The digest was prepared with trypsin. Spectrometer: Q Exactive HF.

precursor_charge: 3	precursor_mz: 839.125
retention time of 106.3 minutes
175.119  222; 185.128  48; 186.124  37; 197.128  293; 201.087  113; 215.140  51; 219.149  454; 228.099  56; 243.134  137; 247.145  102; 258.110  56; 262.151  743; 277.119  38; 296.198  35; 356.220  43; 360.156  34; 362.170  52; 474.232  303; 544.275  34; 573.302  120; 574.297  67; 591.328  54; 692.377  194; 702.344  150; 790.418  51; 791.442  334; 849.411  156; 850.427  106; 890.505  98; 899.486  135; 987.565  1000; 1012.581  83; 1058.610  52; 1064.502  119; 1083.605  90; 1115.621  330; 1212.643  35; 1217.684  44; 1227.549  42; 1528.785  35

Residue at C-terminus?
Arginine (R)

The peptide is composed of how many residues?
25 residues long.

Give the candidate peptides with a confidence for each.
{"GKASAELLELAESTGAPVVTTLMAR": "fairly high, 90%"}

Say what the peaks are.
| m/z | ion |
|---|---|
| 175.12 | y1 |
| 591.33 | y5 |
| 692.38 | y6 |
| 791.44 | y7 |
| 890.51 | y8 |
| 987.57 | y9 |
| 1058.61 | y10 |
| 1115.62 | y11 |
| 186.12 | b2 |
| 544.28 | b6 |
| 899.49 | b9 |
| 1012.58 | b10 |
| 1083.61 | b11 |
| 1212.64 | b12 |
| 1528.79 | b16 |
| 574.30 | y5-NH3 |
| 185.13 | int(LA) |
| 197.13 | int(PV) |
| 201.09 | int(AE) |
| 215.14 | int(TL) |
| 243.13 | int(EL) |
| 296.20 | int(PVV) |
| 356.22 | int(ELL) |

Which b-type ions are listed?
b2, b6, b9, b10, b11, b12 and b16.